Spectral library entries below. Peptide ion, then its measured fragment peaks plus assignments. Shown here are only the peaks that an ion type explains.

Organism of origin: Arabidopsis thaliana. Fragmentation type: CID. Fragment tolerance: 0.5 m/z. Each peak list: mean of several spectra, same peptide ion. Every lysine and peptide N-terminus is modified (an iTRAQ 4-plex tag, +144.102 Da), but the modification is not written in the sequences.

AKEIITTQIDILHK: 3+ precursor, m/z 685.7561
> 428.4 / 51 "y2"
> 463.9 / 19 "b6-H2O^2"
> 514.5 / 27 "b7-H2O^2"
> 541.4 / 44 "y3"
> 587.5 / 100 "b8^2"
> 730.6 / 17 "b4"
> 758.2 / 65 "b11^2"
> 769.5 / 71 "y5"
> 770.5 / 28 "y5+i"
> 814.7 / 39 "b12^2"
> 843.6 / 26 "b5"
> 882.7 / 64 "y6"
> 883.7 / 38 "y6+i"
> 920.7 / 14 "y13^2"
> 1010.7 / 10 "y7"
Chance of being right: 0.99